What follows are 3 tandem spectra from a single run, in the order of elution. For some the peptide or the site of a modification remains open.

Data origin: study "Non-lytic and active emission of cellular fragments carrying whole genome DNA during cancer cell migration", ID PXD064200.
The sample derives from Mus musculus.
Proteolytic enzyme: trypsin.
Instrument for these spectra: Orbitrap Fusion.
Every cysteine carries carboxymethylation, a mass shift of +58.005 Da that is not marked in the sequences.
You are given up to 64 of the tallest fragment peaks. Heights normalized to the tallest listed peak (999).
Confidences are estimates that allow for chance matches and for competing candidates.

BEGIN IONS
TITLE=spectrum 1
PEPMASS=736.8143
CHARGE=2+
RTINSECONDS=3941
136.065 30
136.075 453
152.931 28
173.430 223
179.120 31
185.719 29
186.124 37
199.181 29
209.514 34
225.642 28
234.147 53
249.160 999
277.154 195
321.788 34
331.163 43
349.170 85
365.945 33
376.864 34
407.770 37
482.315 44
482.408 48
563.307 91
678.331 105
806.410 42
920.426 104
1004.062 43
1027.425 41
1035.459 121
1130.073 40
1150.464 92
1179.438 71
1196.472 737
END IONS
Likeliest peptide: YICDNQDTIS[+27.9949]SK
Estimated confidence: 0.85
Other possibilities: YICDNQDTISS[+27.9949]K (0.05)
Too few site-determining ions to place the modification firmly.
Calculated monoisotopic mass: 1471.6137 Da; Mass error: +0.2 ppm
Assignments for the leading candidate: 234.147 [y2] | 349.170 [y3] | 563.307 [y5] | 678.331 [y6] | 920.426 [y8] | 1035.459 [y9] | 1196.472 [y10] | 277.154 [b2] | 331.163 [y3-H2O] | 1179.438 [y10-NH3] | 249.160 [a2] | 136.075 [imm(Y)]

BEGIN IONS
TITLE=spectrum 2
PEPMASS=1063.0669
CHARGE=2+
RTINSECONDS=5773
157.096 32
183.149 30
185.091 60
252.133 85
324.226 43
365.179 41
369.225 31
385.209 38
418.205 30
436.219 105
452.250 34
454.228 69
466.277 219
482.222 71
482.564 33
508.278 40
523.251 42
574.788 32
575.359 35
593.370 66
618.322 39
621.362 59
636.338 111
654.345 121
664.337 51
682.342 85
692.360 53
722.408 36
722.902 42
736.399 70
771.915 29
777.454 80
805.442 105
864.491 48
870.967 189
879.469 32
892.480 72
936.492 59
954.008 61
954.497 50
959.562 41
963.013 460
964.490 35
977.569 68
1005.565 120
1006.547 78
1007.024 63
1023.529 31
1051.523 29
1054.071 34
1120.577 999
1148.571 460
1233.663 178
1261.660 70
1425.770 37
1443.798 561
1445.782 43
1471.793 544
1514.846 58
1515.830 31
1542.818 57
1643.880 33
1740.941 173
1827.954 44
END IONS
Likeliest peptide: no confident match

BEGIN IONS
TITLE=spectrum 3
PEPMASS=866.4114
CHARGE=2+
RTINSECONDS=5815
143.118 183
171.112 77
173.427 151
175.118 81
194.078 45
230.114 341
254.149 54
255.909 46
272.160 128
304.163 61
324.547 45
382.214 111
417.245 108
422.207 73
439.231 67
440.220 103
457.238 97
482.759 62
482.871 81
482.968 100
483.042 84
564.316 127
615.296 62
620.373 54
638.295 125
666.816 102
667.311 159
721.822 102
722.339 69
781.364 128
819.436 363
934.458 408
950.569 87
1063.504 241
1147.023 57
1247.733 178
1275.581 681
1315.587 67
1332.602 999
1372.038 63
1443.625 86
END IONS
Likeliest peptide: GITQGPDES[+27.9949]PSAFLER
Estimated confidence: 0.90
Other possibilities: n/a
Calculated monoisotopic mass: 1730.8111 Da; Mass error: -1.7 ppm
Assignments: 175.118 [y1] | 304.163 [y2] | 417.245 [y3] | 564.316 [y4] | 819.436 [y7] | 934.458 [y8] | 1063.504 [y9] | 1275.581 [y11] | 638.295 [y11 2+] | 1332.602 [y12] | 781.364 [y14 2+] | 171.112 [b2] | 272.160 [b3] | 457.238 [b5] | 1315.587 [b13] | 1443.625 [y13-NH3] | 721.822 [y13-H2O 2+] | 254.149 [b3-H2O] | 382.214 [b4-H2O] | 439.231 [b5-H2O] | 440.220 [b5-NH3] | 143.118 [a2] | 230.114 [internal TQ]